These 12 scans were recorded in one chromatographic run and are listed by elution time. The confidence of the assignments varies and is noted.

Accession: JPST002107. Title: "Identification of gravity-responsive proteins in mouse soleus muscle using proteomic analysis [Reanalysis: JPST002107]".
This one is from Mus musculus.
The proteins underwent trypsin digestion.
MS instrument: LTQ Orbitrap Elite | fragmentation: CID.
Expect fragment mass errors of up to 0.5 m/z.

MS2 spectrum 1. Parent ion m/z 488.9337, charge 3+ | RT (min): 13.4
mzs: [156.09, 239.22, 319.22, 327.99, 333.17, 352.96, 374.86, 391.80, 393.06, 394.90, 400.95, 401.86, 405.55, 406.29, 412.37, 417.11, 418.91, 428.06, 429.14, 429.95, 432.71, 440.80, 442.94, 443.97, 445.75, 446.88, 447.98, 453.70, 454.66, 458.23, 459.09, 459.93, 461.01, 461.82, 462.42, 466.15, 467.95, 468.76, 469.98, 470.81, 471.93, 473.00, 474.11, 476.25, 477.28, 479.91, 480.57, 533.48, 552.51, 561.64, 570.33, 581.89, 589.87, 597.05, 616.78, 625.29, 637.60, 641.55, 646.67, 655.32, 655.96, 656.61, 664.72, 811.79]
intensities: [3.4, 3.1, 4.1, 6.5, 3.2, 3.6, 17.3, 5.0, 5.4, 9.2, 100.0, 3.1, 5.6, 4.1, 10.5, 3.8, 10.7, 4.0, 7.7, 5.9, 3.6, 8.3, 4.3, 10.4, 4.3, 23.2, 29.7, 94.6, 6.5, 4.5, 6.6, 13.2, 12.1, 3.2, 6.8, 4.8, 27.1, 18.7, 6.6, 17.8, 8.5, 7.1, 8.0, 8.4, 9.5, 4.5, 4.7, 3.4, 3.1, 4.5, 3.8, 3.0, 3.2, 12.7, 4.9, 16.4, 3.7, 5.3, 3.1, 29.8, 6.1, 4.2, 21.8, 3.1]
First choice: SKALK(+57.02)GPAPAHGHH (long shot, 30%)
Ion assignments: y6 (655.32); y12²⁺ or b6-NH3 (625.29); y13³⁺ (459.93); y8²⁺ (412.37); y9²⁺ (440.80); y1 (156.09); y10²⁺ (533.48); y11²⁺ (589.87)

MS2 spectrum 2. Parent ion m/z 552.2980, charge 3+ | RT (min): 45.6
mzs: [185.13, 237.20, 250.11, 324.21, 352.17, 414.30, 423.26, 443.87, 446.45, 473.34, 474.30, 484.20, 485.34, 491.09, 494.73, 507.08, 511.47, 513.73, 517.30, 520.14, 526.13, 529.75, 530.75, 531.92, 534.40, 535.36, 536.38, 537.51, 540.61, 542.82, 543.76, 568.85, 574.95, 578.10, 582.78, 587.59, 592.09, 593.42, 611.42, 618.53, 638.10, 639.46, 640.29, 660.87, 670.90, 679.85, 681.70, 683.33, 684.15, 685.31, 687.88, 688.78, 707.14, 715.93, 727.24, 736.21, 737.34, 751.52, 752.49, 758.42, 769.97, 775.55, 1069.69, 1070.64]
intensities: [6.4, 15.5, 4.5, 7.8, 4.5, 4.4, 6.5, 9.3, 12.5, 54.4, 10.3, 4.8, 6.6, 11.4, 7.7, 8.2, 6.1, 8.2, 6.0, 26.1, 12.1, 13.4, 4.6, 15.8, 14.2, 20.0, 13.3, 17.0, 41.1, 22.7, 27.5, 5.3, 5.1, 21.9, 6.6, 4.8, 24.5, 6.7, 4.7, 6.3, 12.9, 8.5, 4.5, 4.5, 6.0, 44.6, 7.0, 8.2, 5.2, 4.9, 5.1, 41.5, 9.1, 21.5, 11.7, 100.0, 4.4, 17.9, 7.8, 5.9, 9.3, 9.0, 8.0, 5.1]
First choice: ALIDQEVKN(+0.98)GIPSNR (very likely, 95%)
Modifications: deamidation on N9; Precursor error: +2.2 ppm; Taxon: Mus musculus
Ion assignments: y13²⁺ (736.21); y4 (473.34); b11²⁺ (592.09); b10²⁺ (535.36); y4²⁺ (237.20); y13³⁺ (491.09); y4 M+1 (474.30); y8²⁺ (443.87); b9²⁺ (507.08); b10 (1069.69); b2 (185.13); y7 (758.42); b10 M+1 (1070.64)

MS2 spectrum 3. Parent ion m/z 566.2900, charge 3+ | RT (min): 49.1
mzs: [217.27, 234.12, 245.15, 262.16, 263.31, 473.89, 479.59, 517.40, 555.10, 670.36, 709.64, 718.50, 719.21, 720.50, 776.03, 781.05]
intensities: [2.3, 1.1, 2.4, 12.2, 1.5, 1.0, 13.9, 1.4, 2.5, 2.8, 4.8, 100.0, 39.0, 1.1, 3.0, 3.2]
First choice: not identified

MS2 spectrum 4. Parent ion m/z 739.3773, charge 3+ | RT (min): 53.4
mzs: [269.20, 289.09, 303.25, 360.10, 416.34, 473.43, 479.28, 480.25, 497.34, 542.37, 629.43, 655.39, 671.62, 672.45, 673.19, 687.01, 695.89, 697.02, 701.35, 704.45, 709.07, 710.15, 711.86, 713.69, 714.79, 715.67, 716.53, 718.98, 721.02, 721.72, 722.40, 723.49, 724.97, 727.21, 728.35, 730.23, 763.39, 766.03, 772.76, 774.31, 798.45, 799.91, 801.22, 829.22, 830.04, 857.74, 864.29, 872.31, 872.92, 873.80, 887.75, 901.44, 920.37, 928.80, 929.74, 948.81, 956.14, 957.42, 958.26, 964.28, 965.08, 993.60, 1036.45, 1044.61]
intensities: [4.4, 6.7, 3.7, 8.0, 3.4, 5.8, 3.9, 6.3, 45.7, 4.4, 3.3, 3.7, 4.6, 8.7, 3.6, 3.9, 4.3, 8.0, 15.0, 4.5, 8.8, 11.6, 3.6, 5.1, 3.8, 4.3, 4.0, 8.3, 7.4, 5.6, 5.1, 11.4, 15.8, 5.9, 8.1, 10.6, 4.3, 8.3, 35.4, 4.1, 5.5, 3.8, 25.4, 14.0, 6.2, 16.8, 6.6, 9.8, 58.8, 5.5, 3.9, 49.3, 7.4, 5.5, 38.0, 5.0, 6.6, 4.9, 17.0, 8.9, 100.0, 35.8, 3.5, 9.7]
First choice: (+57.02)-AC(+57.02)ALSIAESC(+57.02)RPGDKVPSIK (likely, 80%)
Ion assignments: y16²⁺ (872.92); y14²⁺ (772.76); y15²⁺ (829.22); y19²⁺ (1044.61); y18²⁺ (964.28); y12²⁺ (672.45); y13-NH3²⁺ or y13-H2O²⁺ (728.35); y19³⁺ (697.02); b3 (360.10); b2 (289.09); y6 (671.62); b6-H2O (655.39); b6 (673.19)

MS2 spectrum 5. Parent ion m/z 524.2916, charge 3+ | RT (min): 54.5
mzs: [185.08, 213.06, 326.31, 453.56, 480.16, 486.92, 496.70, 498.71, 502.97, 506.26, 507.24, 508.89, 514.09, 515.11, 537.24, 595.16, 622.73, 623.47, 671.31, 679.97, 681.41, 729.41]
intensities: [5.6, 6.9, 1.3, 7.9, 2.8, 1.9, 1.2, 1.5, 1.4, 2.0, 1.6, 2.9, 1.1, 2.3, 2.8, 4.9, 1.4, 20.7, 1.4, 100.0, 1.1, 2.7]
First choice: LVLGDNSLAIREN(+0.98)R (likely, 75%); LVLGDN(+0.98)SLAIRENR (long shot, 5%)
Taxon: Mus musculus
Ion assignments for the first candidate: y12²⁺ (679.97); y11²⁺ (623.47); b2 (213.06); a2 (185.08); y9²⁺ (537.24); y13²⁺ (729.41)

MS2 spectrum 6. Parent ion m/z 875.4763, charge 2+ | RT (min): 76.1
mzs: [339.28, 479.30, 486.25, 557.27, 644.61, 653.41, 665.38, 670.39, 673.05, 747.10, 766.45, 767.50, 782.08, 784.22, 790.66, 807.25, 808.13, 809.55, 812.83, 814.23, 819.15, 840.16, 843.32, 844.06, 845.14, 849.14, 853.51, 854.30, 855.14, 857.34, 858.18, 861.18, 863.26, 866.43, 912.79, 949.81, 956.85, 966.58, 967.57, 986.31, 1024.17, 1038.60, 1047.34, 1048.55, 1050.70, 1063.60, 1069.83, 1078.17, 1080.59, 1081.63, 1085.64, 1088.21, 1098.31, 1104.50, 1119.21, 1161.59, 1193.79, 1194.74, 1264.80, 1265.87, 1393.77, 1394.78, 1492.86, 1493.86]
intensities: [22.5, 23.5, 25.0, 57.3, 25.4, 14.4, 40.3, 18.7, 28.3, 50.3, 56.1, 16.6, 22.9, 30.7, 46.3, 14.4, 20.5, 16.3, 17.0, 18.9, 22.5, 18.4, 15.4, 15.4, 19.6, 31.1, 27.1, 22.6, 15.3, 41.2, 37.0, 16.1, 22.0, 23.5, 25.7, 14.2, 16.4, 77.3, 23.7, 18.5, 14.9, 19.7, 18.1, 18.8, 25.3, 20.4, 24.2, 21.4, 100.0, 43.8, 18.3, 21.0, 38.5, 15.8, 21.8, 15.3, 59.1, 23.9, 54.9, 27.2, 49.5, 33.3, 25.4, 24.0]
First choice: (+57.02)-LSVEALNSLTGEFKGK (toss-up, 55%)
Ion assignments: y10 (1080.59); y9 (966.58); y11 (1193.79); b5 (557.27); y7 (766.45); y12 (1264.80); y14²⁺ (747.10); y13 (1393.77); y15²⁺ (790.66); y10 M+1 (1081.63); y6 (665.38); y13 M+1 (1394.78); y12 M+1 (1265.87); b8-H2O (853.51); y14 (1492.86); b4 (486.25); y14 M+1 (1493.86); y11 M+1 (1194.74); y4 (479.30); precursor-H2O²⁺ (866.43); b3-H2O (339.28); y10-NH3 (1063.60); b6 (670.39); b10 (1085.64)

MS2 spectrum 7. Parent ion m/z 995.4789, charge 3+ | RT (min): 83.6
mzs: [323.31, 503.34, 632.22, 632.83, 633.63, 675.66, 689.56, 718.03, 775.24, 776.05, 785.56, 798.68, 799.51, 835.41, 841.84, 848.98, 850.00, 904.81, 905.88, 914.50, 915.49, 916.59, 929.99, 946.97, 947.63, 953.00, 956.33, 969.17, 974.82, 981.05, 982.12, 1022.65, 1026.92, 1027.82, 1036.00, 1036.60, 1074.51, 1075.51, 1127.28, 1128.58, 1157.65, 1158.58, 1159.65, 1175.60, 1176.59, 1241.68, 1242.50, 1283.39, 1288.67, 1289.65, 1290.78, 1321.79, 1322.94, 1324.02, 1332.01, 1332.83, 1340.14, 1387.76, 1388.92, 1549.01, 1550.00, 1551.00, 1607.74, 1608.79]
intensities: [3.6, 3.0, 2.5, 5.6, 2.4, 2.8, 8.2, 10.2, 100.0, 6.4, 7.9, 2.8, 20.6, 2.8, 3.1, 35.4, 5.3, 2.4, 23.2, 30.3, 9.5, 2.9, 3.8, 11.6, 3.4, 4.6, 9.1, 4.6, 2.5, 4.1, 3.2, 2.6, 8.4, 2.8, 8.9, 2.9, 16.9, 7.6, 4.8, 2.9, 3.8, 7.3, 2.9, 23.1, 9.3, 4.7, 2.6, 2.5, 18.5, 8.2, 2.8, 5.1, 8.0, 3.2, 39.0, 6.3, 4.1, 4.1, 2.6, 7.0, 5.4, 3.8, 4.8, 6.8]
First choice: AGH(+57.02)PFMWNEHLGYVLTC(+57.02)PSNLGTGLR (long shot, 20%); (+57.02)-AGHPFMWNEHLGYVLTC(+57.02)PSNLGTGLR (long shot, 15%)
Ion assignments for the first candidate: y23²⁺ (1332.01); b14²⁺ (848.98); y9 (914.50); b15²⁺ (905.88); y11 (1175.60); b13²⁺ or y8-H2O (799.51); y12 (1288.67); y10 (1074.51); b16-H2O²⁺ or y24-H2O³⁺ (946.97); b12²⁺ (718.03); y9 M+1 (915.49); y11 M+1 (1176.59); b16²⁺ (956.33); b17²⁺ (1036.00); b17-H2O²⁺ (1026.92); y12 M+1 (1289.65); b11²⁺ (689.56); y23-H2O²⁺ (1322.94); y10 M+1 (1075.51); y11-NH3 (1158.58); b10²⁺ (632.83); y15 (1607.74); b9 (1127.28); b21²⁺ (1241.68); y13 (1387.76); y11-H2O (1157.65); b3 (323.31); y5 (503.34); y11-NH3 M+1 (1159.65); y13 M+1 (1388.92); y22²⁺ (1283.39)

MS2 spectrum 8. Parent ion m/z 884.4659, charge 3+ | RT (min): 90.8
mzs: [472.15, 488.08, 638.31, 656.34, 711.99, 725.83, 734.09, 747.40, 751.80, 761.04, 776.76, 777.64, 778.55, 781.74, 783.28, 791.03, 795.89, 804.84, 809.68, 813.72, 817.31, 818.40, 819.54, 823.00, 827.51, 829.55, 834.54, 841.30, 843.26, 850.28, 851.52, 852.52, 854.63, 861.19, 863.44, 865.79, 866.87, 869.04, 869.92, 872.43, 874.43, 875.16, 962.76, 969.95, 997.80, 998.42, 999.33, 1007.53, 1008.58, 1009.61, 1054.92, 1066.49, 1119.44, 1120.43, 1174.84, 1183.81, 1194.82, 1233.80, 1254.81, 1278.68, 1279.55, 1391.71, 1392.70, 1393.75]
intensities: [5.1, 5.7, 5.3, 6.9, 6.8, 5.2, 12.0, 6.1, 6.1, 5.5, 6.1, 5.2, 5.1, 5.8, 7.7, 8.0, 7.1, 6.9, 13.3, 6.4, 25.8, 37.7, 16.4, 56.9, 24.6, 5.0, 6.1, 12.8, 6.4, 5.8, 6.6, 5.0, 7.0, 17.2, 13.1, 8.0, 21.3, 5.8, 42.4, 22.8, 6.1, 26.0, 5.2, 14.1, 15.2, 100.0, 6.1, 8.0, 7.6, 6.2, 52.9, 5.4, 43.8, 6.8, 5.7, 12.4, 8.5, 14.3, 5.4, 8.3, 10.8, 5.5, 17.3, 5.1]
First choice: AITQELPSLLGSIGLGKNPGAPN(+0.98)C(+57.02)DK (toss-up, 40%); AITQELPSLLGSIGLGKN(+0.98)PGAPNC(+57.02)DK (long shot, 30%); AITQELPSLLGSIGLGKNPGAPNC(+57.02)DK picked at isotope +1 (long shot, 5%)
Ion assignments for the first candidate: y20²⁺ (998.42); y24³⁺ (823.00); y21²⁺ (1054.92); y22²⁺ (1119.44); y25³⁺ (861.19); y8-H2O or y17-H2O²⁺ (841.30); y23²⁺ (1183.81); b6 (656.34); b15²⁺ (747.40); b10 (1066.49); b6-H2O (638.31)

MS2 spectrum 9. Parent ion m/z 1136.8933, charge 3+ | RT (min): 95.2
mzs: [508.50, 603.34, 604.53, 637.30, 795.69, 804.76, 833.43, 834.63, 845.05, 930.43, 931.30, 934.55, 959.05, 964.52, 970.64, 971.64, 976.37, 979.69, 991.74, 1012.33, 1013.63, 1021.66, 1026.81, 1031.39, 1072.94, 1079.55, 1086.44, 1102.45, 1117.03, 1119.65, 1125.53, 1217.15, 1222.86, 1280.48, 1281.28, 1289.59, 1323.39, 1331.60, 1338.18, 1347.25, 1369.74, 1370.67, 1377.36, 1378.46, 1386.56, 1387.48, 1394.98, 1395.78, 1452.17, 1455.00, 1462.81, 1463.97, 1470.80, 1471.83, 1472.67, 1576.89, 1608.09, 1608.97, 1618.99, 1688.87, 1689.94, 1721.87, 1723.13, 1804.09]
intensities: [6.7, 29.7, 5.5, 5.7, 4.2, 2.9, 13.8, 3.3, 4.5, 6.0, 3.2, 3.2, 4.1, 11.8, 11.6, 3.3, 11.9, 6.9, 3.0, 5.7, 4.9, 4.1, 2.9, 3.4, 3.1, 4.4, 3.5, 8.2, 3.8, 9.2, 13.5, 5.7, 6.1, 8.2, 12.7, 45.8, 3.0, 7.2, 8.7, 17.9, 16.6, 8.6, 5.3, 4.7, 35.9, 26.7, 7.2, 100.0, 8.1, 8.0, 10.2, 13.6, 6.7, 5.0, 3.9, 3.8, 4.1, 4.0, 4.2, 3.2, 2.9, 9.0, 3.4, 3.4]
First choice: no reliable match

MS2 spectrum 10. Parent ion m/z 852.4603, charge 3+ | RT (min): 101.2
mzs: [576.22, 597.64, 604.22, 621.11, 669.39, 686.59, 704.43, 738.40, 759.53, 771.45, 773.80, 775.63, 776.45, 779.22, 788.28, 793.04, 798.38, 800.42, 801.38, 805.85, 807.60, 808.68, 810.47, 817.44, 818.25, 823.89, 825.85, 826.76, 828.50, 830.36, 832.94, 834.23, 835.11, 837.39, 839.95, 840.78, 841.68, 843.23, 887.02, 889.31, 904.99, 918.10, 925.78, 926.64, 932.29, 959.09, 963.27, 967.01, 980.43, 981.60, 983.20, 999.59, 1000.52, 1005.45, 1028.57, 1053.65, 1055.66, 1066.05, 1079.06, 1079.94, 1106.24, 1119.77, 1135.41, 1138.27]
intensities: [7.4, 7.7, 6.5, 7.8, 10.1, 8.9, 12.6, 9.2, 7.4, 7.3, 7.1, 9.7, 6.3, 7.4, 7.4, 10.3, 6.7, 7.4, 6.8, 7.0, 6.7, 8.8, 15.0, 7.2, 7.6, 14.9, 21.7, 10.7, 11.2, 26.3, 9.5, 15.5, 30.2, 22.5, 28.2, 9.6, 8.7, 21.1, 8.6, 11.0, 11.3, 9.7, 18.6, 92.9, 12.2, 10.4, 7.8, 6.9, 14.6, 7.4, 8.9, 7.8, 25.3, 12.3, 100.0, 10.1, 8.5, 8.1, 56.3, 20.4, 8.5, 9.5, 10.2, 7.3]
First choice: GVEITGFPEAQALGLQVFHAGTALK picked at isotope +1 (long shot, 25%); GVEITGFPEAQ(+0.98)ALGLQVFHAGTALK (long shot, 20%); GVEITGFPEAQALGLQ(+0.98)VFHAGTALK (long shot, 10%)
Ion assignments for the first candidate: y21²⁺ (1079.06); b7 (704.43); y22²⁺ (1135.41); y19²⁺ (999.59)

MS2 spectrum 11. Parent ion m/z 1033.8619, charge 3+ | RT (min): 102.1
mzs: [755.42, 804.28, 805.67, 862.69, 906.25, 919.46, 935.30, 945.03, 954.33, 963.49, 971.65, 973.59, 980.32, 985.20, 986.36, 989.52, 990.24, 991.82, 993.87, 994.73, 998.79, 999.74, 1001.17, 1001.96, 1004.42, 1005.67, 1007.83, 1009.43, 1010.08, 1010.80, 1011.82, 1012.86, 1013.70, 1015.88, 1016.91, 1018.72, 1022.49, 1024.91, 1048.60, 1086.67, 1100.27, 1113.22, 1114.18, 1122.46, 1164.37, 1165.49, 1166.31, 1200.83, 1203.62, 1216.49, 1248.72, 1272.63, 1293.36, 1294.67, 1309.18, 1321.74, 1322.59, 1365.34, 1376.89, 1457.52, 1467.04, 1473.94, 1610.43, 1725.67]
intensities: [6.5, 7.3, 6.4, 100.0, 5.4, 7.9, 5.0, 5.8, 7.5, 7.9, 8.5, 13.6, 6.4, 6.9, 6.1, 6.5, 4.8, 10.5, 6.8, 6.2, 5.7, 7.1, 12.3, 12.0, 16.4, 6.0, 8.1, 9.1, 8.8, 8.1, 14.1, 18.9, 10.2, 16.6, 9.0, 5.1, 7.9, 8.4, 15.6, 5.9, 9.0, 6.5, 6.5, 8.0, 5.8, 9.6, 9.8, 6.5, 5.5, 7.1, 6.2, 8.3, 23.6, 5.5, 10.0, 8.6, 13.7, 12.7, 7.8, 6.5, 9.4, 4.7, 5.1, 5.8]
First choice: APSDSGPGTSFLGSDPAWASN(+0.98)LFVPLPVRR (toss-up, 40%)
Ion assignments: y15²⁺ or y24³⁺ (862.69); y24²⁺ (1293.36); b11 (1004.42); y19²⁺ (1048.60); y26²⁺ (1365.34); y21²⁺ (1165.49); y25²⁺ (1321.74); y17²⁺ (963.49); b20²⁺ (945.03)

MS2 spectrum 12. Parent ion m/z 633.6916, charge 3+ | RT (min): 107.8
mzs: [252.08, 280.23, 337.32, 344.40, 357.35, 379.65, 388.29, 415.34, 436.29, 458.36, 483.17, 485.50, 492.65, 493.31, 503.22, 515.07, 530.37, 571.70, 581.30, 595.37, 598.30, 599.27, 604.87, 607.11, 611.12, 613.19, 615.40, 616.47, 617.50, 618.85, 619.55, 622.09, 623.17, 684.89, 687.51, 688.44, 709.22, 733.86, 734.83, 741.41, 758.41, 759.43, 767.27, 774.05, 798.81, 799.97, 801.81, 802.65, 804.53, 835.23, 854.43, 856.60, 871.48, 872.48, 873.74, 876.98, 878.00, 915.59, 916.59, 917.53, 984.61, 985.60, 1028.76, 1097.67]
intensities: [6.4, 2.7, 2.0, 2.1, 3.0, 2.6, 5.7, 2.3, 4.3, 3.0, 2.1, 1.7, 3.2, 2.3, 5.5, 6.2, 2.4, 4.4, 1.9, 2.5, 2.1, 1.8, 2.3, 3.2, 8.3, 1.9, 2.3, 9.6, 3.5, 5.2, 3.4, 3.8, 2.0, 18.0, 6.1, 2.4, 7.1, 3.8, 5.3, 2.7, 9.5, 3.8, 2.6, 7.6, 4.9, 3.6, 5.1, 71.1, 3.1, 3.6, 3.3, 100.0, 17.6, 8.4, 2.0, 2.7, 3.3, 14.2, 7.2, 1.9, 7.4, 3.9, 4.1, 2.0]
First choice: TGTLELGDKLLAID(+57.02)NIR (long shot, 35%)
Ion assignments: y7 (871.48); b9 (915.59); y6 (758.41); y7 M+1 (872.48); y8 (984.61); b9 M+1 (916.59); b10²⁺ (515.07); y5 (687.51); b10 (1028.76); y8 M+1 (985.60); y6 M+1 (759.43); b12²⁺ (607.11); b9²⁺ (458.36); y5 M+1 (688.44); b6 (615.40)